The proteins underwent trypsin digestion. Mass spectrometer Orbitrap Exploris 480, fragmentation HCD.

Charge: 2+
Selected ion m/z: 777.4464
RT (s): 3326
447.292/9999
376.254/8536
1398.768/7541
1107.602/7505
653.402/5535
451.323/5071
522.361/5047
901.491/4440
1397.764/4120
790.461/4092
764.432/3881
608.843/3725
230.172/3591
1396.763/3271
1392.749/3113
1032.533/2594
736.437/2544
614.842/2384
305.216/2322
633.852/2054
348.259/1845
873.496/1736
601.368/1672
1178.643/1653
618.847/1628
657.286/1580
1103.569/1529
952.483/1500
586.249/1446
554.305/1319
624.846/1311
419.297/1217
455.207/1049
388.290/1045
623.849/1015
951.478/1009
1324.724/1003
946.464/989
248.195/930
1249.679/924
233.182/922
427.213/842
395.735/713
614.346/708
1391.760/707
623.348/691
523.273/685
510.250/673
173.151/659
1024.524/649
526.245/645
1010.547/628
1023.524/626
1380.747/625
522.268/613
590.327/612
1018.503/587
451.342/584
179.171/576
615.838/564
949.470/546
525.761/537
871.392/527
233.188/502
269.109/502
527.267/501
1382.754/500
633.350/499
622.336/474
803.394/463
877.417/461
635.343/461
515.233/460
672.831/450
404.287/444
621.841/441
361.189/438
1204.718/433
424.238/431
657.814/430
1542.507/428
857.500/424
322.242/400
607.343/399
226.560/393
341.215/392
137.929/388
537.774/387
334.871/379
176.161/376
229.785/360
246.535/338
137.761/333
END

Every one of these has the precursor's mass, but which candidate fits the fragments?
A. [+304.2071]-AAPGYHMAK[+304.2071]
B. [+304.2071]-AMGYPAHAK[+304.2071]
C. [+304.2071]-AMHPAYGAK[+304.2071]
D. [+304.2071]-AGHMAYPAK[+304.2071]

A, sequence [+304.2071]-AAPGYHMAK[+304.2071]. Totals of matched b and y ions: 16 for A, 6 for B, 6 for C and 6 for D.

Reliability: 99%
Interpreted peaks:
451.32: y1
522.36: y2
653.40: y3
790.46: y4
395.74: y4²⁺
1010.55: y6
1107.60: y7
554.31: y7²⁺
1178.64: y8
376.25: b1
447.29: b2
601.37: b4
764.43: b5
901.49: b6
1032.53: b7
1103.57: b8
348.26: a1
419.30: a2
736.44: a5
873.50: a6
269.11: int HM
455.21: int PGYH
586.25: int PGYHM
657.29: int PGYHMA
305.22: cleaved tag